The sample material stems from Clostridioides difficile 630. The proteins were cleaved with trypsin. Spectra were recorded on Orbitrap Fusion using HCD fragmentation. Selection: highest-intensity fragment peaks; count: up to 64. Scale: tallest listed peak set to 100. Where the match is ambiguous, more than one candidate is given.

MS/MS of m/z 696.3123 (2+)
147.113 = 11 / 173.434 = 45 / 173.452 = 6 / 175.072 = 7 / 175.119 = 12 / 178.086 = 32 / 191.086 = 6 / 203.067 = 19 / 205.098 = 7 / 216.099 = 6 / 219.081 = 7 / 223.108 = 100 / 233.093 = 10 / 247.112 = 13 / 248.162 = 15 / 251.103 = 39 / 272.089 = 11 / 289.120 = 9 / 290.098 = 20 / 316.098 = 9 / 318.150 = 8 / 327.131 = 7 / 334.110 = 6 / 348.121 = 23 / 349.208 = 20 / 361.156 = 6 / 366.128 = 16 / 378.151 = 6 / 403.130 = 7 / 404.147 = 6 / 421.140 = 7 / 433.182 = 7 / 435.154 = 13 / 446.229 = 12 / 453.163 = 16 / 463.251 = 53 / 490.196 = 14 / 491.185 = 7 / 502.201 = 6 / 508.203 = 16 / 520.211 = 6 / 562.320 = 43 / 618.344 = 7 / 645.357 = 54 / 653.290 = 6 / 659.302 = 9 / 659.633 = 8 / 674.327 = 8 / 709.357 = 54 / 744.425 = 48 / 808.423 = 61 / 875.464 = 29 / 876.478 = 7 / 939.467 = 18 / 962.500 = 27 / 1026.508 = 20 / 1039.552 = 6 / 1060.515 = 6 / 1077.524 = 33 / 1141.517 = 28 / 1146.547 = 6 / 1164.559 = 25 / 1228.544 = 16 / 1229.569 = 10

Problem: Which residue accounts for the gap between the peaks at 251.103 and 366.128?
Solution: Observed difference: 115.025. Matching residue: aspartate (D). Residue mass: 115.027.

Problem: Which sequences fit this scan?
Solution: YSDSMVM(+15.99)VNTTK (confidence 99%)

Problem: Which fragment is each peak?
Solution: {"a2+": 223.108, "y7+": 808.423, "y6+": 709.357, "y6-CH4SO+": 645.357, "y4+": 463.251, "y7-CH4SO+": 744.425, "y5+": 562.320, "b2+": 251.103, "y10-CH4SO+": 1077.524, "y8-CH4SO+": 875.464, "y10+": 1141.517, "y9-CH4SO+": 962.500, "y11-CH4SO+": 1164.559, "b3-H2O+": 348.121, "y3+": 349.208, "y9+": 1026.508, "internal-SDS": 290.098, "internal-SD": 203.067, "y8+": 939.467, "b4+": 453.163, "b3+": 366.128, "y11+": 1228.544, "y2+": 248.162, "internal-VM(+15.99)": 247.112, "b4-H2O+": 435.154, "y4-NH3+": 446.229, "internal-SDS-H2O": 272.089, "y1+": 147.113, "b2-H2O+": 233.093, "internal-DSM-H2O": 316.098, "internal-SMV": 318.150, "internal-SDSM": 421.140, "internal-SM": 219.081, "internal-SD-CO": 175.072, "internal-NT": 216.099, "internal-MVM(+15.99)": 378.151, "internal-DSM": 334.110, "internal-SM-CO": 191.086, "internal-M(+15.99)VN": 361.156}

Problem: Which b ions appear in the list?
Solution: b2, b3 and b4.

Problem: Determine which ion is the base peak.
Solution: That's a2+ at m/z 223.108, in other words the first 2 residues (YS), charge 1+, minus CO.

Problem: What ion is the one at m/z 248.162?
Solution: The peak at m/z 248.162 comes from y2+, that is, the last 2 residues (TK), charge 1+.

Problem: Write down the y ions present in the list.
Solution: y1, y2, y3, y4, y5, y6, y7, y8, y9, y10 and y11.